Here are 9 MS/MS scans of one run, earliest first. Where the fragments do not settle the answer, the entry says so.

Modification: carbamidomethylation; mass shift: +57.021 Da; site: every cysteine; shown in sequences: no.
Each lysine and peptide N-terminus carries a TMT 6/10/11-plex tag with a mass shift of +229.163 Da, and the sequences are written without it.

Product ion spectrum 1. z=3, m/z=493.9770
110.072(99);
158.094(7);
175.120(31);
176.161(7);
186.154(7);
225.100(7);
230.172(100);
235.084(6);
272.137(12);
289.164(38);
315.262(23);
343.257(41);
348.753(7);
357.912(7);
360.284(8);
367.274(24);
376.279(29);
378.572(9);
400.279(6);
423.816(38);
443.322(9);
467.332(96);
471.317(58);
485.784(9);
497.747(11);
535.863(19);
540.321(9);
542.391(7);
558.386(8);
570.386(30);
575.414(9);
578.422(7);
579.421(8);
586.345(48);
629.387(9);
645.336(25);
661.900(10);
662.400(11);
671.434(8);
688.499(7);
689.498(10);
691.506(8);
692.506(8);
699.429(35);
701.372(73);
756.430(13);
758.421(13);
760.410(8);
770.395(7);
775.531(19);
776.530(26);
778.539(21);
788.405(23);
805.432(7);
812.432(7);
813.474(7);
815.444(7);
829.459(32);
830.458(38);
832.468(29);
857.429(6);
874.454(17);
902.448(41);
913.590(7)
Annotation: 175.120 -> y1, 756.430 -> y6, 540.321 -> b5++, 158.094 -> y1-NH3, 110.072 -> imm(H), 230.172 -> tag ion
Candidate: KHPEELLR [0.60]

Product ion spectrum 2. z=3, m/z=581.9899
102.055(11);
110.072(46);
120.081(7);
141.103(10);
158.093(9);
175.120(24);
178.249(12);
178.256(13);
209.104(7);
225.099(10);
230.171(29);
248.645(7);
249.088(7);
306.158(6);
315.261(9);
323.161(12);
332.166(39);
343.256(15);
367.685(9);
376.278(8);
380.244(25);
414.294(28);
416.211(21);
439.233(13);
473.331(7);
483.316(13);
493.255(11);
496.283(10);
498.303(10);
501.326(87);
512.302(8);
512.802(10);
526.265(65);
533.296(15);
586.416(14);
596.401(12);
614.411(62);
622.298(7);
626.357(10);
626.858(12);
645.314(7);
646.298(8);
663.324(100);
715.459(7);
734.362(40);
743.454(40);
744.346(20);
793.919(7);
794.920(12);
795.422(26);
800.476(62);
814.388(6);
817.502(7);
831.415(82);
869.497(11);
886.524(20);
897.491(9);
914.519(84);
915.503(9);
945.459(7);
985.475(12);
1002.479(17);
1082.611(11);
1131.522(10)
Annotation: 175.120 -> y1, 493.255 -> y5, 622.298 -> y6, 985.475 -> y9, 380.244 -> b3++, 512.302 -> b5++, 626.357 -> b7++, 158.093 -> y1-NH3, 102.055 -> imm(E), 120.081 -> imm(F), 230.171 -> tag ion, 512.802 -> b5++ M+1, 626.858 -> b7++ M+1
Candidate: KGDTYVEFGGGR [0.90]
Likely interfering peptide: LASIEGNPAHSYTR [z=3] - 414.294 -> b2, 439.233 -> y3, 501.326 -> b3, 526.265 -> y4, 614.411 -> b4, 663.324 -> y5, 734.362 -> y6, 743.454 -> b5, 800.476 -> b6, 831.415 -> y7, 914.519 -> b7, 945.459 -> y8, 1002.479 -> y9, 1082.611 -> b9, 1131.522 -> y10

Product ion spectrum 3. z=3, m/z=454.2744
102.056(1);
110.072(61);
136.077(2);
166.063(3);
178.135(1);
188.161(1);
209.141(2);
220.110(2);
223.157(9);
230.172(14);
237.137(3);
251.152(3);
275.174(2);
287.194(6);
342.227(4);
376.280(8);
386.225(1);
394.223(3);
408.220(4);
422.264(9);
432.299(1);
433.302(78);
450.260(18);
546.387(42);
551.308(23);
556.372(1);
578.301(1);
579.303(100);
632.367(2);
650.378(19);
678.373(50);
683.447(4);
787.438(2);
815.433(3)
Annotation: 376.280 -> y1, 433.302 -> y2, 546.387 -> y3, 683.447 -> y4, 342.227 -> y4++, 287.194 -> b1, 450.260 -> b2, 579.303 -> b3, 678.373 -> b4, 815.433 -> b5, 408.220 -> b5++, 422.264 -> a2, 551.308 -> a3, 650.378 -> a4, 787.438 -> a5, 209.141 -> internal VH-CO, 223.157 -> internal HI-CO, 237.137 -> internal VH, 251.152 -> internal HI, 102.056 -> imm(E), 110.072 -> imm(H), 136.077 -> imm(Y), 230.172 -> tag ion
Candidate: GYEVHIGK [0.99]

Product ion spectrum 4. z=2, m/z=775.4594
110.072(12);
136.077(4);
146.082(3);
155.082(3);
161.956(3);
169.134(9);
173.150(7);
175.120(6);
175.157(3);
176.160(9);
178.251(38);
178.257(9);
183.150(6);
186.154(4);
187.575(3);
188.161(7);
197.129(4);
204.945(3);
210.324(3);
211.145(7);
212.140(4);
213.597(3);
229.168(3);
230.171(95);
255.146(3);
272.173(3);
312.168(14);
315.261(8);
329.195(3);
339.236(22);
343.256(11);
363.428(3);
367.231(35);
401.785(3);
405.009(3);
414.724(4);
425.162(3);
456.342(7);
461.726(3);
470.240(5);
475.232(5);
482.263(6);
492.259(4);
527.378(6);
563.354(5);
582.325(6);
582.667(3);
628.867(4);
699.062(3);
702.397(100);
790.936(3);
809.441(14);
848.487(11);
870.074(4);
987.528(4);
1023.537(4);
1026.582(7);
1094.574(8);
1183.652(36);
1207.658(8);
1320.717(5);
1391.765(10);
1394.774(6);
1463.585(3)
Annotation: 175.120 -> y1, 809.441 -> y8, 1023.537 -> y10, 1094.574 -> y11, 1207.658 -> y12, 343.256 -> b1, 456.342 -> b2, 527.378 -> b3, 1026.582 -> b9, 582.325 -> b10++, 315.261 -> a1, 110.072 -> imm(H), 230.171 -> tag ion
Candidate: LIAVDGGGNHIVR [0.90]
Likely interfering peptide: HPVLGDPLYGPR [z=2] - 272.173 -> y2, 329.195 -> y3, 492.259 -> y4, 563.354 -> b3, 702.397 -> y6, 848.487 -> b6, 987.528 -> y9, 1183.652 -> y11

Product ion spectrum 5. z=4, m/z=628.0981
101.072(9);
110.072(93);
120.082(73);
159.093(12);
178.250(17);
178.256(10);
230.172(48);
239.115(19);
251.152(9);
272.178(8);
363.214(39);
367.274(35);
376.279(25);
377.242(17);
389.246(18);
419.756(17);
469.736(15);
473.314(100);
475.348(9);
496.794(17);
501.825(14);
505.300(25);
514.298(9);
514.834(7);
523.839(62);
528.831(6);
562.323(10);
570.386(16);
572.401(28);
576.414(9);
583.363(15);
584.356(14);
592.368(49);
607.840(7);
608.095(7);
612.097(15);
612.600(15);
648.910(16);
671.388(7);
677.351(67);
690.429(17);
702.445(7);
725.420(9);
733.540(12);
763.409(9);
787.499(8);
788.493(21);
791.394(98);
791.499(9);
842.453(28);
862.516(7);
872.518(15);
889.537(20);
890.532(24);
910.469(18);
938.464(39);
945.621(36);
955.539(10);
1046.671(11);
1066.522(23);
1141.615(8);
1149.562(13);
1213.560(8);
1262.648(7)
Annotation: 376.279 -> y1, 733.540 -> y2, 367.274 -> y2++, 945.621 -> y4, 473.314 -> y4++, 1046.671 -> y5, 523.839 -> y5++, 592.368 -> y6++, 648.910 -> y7++, 377.242 -> b1, 505.300 -> b2, 562.323 -> b3, 677.351 -> b4, 791.394 -> b5, 938.464 -> b6, 1066.522 -> b7, 1213.560 -> b8, 514.834 -> y5-H2O++, 583.363 -> y6-H2O++, 1149.562 -> b8-CH4SO, 1262.648 -> b9-CH4SO, 910.469 -> a6, 612.097 -> prec-CH4SO++++, 239.115 -> internal HT, 251.152 -> internal LH, 101.072 -> imm(Q), 110.072 -> imm(H), 120.082 -> imm(F), 230.172 -> tag ion
Candidate: FQGDNFQM(ox)LHTPDKK [0.99]

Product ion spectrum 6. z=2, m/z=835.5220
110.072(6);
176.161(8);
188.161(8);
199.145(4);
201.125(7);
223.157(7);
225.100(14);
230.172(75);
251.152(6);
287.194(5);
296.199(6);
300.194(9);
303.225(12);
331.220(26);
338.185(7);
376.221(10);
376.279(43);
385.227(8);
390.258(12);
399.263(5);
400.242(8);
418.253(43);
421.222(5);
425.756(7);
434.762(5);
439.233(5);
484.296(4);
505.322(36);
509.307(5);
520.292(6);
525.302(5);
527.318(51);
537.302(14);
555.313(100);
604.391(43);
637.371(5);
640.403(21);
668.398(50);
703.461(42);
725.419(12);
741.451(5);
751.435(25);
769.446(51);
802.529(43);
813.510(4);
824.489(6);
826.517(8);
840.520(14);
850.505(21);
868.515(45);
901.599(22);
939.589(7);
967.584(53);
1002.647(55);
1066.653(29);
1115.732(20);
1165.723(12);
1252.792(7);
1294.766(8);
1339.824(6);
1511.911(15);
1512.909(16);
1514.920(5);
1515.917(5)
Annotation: 376.279 -> y1, 505.322 -> y2, 604.391 -> y3, 703.461 -> y4, 802.529 -> y5, 901.599 -> y6, 1002.647 -> y7, 1115.732 -> y8, 1252.792 -> y9, 1339.824 -> y10, 331.220 -> b1, 418.253 -> b2, 555.313 -> b3, 668.398 -> b4, 769.446 -> b5, 385.227 -> b5++, 868.515 -> b6, 434.762 -> b6++, 967.584 -> b7, 484.296 -> b7++, 1066.653 -> b8, 1165.723 -> b9, 1294.766 -> b10, 400.242 -> b2-H2O, 537.302 -> b3-H2O, 751.435 -> b5-H2O, 376.221 -> b5-H2O++, 850.505 -> b6-H2O, 425.756 -> b6-H2O++, 303.225 -> a1, 390.258 -> a2, 527.318 -> a3, 640.403 -> a4, 741.451 -> a5, 840.520 -> a6, 939.589 -> a7, 826.517 -> prec-H2O++, 199.145 -> internal VV, 201.125 -> internal TV, 223.157 -> internal HI-CO, 225.100 -> internal SH, 251.152 -> internal HI, 300.194 -> internal TVV, 338.185 -> internal SHI, 399.263 -> internal TVVV, 439.233 -> internal SHIT, 110.072 -> imm(H), 230.172 -> tag ion
Candidate: TSHITVVVVEK [0.99]

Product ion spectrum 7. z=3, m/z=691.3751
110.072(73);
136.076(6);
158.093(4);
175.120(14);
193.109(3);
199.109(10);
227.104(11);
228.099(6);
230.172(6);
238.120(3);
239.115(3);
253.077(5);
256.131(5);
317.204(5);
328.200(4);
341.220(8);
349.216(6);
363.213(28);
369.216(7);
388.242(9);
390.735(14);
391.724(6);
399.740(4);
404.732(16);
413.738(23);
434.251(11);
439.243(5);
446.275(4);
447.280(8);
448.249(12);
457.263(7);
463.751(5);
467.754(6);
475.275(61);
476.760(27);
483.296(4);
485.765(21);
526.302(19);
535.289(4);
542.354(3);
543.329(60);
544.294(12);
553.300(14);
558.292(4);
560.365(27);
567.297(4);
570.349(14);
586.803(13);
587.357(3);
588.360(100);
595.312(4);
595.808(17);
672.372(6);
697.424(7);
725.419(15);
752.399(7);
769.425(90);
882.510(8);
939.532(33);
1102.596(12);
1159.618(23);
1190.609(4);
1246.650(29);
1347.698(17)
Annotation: 175.120 -> y1, 446.275 -> y4, 543.329 -> y5, 672.372 -> y6, 769.425 -> y7, 882.510 -> y8, 939.532 -> y9, 1102.596 -> y10, 1159.618 -> y11, 1246.650 -> y12, 1347.698 -> y13, 317.204 -> b1, 388.242 -> b2, 475.275 -> b3, 588.360 -> b4, 725.419 -> b5, 363.213 -> b5++, 413.738 -> b6++, 485.765 -> b8++, 567.297 -> b9++, 1190.609 -> b10, 595.808 -> b10++, 158.093 -> y1-NH3, 328.200 -> y3-NH3, 526.302 -> y5-NH3, 752.399 -> y7-NH3, 457.263 -> b3-H2O, 570.349 -> b4-H2O, 404.732 -> b6-H2O++, 448.249 -> b7-H2O++, 476.760 -> b8-H2O++, 558.292 -> b9-H2O++, 586.803 -> b10-H2O++, 447.280 -> a3, 560.365 -> a4, 697.424 -> a5, 199.109 -> internal PT, 227.104 -> internal PE, 238.120 -> internal PTG-H2O, 239.115 -> internal HT, 256.131 -> internal PTG, 369.216 -> internal PTGL, 595.312 -> internal PEPTGL, 110.072 -> imm(H), 136.076 -> imm(Y), 230.172 -> tag ion
Candidate: SASLHTSGYGLPEPTGLR [0.99]

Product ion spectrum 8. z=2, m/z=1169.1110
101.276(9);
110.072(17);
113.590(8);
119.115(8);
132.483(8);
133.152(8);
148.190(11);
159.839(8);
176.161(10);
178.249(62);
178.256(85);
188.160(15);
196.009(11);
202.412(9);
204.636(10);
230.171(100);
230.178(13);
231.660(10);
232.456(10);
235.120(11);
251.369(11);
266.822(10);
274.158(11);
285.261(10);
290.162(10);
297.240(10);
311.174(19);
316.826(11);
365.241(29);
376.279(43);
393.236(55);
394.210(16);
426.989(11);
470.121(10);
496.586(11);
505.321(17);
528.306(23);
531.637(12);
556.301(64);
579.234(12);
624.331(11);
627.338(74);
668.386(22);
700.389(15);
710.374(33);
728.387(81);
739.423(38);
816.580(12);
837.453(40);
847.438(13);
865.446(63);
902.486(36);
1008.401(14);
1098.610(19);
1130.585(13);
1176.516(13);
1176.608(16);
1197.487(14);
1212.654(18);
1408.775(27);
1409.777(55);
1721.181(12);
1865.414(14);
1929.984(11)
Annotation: 376.279 -> y1, 505.321 -> y2, 668.386 -> y3, 739.423 -> y4, 902.486 -> y5, 393.236 -> b1, 556.301 -> b2, 627.338 -> b3, 728.387 -> b4, 865.446 -> b5, 1098.610 -> y7-CH4SO, 1212.654 -> y8-CH4SO, 1408.775 -> y10-CH4SO, 710.374 -> b4-H2O, 847.438 -> b5-H2O, 365.241 -> a1, 528.306 -> a2, 700.389 -> a4, 837.453 -> a5, 235.120 -> internal HP, 311.174 -> internal PVN, 110.072 -> imm(H), 230.171 -> tag ion
Candidate: YYATHPVNM(ox)IYAYEK [0.99]

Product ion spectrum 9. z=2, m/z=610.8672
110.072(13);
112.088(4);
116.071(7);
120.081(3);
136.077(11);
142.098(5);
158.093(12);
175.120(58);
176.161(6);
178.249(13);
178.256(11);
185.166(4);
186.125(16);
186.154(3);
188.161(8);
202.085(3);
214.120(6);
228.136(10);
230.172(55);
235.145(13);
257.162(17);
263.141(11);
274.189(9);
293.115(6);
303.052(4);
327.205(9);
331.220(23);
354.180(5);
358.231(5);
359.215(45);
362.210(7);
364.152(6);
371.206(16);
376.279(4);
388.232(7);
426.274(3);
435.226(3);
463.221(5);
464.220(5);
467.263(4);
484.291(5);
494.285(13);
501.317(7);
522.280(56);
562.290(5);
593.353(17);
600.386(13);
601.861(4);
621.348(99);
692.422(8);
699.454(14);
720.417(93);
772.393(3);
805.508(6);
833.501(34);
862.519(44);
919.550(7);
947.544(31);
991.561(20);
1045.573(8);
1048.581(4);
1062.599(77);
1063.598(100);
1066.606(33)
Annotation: 175.120 -> y1, 274.189 -> y2, 388.232 -> y3, 501.317 -> y4, 600.386 -> y5, 699.454 -> y6, 862.519 -> y7, 359.215 -> b1, 522.280 -> b2, 621.348 -> b3, 720.417 -> b4, 833.501 -> b5, 947.544 -> b6, 158.093 -> y1-NH3, 257.162 -> y2-NH3, 371.206 -> y3-NH3, 484.291 -> y4-NH3, 331.220 -> a1, 494.285 -> a2, 593.353 -> a3, 692.422 -> a4, 805.508 -> a5, 919.550 -> a6, 601.861 -> prec-H2O++, 186.125 -> internal NV-CO, 214.120 -> internal NV, 228.136 -> internal LN, 235.145 -> internal YV-CO, 263.141 -> internal YV, 327.205 -> internal VLN, 362.210 -> internal YVV, 426.274 -> internal VVLN, 112.088 -> imm(R-NH3), 136.077 -> imm(Y), 230.172 -> tag ion
Candidate: EYVVLNVR [0.99]

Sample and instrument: Taxonomy: Desulfitobacterium hafniense DCB-2. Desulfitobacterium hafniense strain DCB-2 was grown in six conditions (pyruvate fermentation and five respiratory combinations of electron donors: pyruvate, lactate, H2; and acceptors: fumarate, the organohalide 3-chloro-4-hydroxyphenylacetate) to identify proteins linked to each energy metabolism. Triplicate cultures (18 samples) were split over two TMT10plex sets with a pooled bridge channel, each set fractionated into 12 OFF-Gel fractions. Experimental condition: strain: DCB-2; material: cells; extract: OFF-Gel peptide fraction; fraction: 09. Enzymatic digestion was performed using trypsin. Instrument: Orbitrap Fusion Lumos, HCD.